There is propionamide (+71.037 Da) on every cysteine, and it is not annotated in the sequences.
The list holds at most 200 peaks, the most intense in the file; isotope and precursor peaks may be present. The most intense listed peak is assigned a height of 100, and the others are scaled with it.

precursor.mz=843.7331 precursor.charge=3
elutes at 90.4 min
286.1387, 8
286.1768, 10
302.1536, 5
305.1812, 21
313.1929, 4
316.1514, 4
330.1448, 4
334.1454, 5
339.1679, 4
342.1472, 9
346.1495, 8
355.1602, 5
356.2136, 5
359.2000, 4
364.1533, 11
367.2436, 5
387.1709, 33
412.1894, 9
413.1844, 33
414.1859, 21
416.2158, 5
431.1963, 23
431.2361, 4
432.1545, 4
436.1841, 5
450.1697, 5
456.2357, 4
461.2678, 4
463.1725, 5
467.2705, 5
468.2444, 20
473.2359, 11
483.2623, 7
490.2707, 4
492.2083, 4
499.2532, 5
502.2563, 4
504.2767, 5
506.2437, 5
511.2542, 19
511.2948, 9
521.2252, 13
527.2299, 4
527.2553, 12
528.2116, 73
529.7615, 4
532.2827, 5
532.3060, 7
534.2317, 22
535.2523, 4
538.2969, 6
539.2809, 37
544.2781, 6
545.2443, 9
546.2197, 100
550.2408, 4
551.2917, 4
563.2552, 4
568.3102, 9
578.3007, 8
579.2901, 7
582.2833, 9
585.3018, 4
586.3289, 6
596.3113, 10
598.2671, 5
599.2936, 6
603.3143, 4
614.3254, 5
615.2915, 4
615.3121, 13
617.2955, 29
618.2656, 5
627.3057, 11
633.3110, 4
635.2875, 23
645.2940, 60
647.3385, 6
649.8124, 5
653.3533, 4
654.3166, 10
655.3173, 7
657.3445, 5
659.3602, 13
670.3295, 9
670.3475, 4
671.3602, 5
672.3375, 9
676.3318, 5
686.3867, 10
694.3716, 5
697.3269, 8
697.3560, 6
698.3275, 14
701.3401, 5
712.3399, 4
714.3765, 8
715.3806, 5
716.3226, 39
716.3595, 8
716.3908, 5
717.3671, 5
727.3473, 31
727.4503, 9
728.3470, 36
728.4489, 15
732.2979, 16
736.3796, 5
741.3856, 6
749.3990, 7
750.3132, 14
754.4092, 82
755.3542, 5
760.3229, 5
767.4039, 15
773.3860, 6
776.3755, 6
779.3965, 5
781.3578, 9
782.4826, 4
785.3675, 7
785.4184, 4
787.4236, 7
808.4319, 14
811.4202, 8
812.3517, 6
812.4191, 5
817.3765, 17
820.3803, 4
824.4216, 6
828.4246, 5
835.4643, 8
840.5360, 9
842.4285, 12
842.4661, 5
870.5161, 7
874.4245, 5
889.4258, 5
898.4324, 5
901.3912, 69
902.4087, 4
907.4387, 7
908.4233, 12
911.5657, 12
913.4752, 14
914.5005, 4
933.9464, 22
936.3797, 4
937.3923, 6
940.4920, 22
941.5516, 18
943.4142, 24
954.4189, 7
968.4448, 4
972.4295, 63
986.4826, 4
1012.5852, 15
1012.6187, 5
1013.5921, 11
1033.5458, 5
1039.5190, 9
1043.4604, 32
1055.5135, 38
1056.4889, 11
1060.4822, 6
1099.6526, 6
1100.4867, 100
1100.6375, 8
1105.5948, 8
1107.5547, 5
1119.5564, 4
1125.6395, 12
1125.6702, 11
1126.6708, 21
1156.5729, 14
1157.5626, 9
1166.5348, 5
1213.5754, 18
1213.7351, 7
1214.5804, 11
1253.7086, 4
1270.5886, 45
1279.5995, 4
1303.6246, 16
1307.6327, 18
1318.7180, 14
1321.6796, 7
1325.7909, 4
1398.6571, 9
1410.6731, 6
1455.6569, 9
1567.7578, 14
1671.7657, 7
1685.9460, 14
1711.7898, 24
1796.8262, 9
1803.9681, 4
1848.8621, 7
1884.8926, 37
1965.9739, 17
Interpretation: (pyro)-QAFTDVATGSLGQGLGAACGMAYTGK
Confidence: 0.99
PTMs: cyclisation to pyroglutamate on the N-terminus | Error: +3.9 ppm | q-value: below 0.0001 | Species: Homo sapiens | Observed mass: 2528.177 Da | Residues whose order the peaks leave open: Q1-F3, G9-L11, T24-K26
Identified fragments:
286.1387 → int DVA
302.1536 → a3+
305.1812 → y3+
316.1514 → int TDV
330.1448 → b3+
364.1533 → int FTD
413.1844 → b4-H2O+
431.1963 → b4+
468.2444 → y4+
528.2116 → b5-H2O+
539.2809 → y5+
546.2197 → b5+
617.2955 → a6+
645.2940 → b6+
670.3295 → y6+
698.3275 → b7-H2O+
716.3226 → b7+
727.3473 → y7+
728.3470 → y15++
776.3755 → y16-NH3++
817.3765 → b8+
898.4324 → y19-H2O++
901.3912 → y8+
907.4387 → y19++
933.9464 → y20-H2O++
943.4142 → b10-H2O+
954.4189 → y9-H2O+
972.4295 → y9+
1043.4604 → y10+
1056.4889 → b11-H2O+
1100.4867 → y11+
1213.5754 → y12+
1214.5804 → y12+ isotope
1270.5886 → y13+
1398.6571 → y14+
1455.6569 → y15+
1796.8262 → y19-NH3+
1884.8926 → y20+
1965.9739 → y21-H2O+

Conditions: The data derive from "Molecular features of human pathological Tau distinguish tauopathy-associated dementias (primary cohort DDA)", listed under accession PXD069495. Sample species: Homo sapiens. The sample: material: cerebral cortex; clinical group: Alzheimer disease; extract: sarkosyl-insoluble fraction. Peptides were produced with trypsin as the protease. What were the spectra measured on? timsTOF Pro.